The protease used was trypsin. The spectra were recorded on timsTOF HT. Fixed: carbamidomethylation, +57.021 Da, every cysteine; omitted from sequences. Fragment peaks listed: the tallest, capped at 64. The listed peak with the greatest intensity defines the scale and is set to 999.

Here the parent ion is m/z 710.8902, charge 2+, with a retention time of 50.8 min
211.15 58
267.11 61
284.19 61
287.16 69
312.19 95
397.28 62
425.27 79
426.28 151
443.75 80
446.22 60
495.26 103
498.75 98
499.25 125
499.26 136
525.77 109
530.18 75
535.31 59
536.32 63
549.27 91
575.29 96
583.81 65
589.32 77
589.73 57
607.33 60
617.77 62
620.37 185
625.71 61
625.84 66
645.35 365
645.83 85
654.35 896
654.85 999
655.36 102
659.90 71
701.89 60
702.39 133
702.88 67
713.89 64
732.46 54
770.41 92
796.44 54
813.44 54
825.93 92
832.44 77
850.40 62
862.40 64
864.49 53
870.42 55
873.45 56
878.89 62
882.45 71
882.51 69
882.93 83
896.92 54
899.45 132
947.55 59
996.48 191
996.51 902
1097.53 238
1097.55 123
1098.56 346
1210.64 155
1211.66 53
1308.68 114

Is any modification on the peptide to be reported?
Modifications to report: none.

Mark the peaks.
y11²⁺ isotope 654.85; y8 996.51; y11²⁺ 654.35; y11-H2O²⁺ 645.35; y10 1210.64; y7 899.45; y9 1097.55; internal YIAF 495.26; y8²⁺ 498.75; internal PLT 312.19; y6 770.41; y9²⁺ 549.27; y11-NH3²⁺ 645.83; b4 425.27; y5-H2O 589.32; precursor-H2O²⁺ 701.89; y5 607.33

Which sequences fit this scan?
IPLTPEYIAFEK
How sure: 99%

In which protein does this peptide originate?
Uncharacterized protein (NEF87_002893, A0ABY6HTD0), residues 465 to 476.

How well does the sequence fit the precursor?
Computed m/z 710.8898, giving +0.6 ppm error.

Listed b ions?
b4.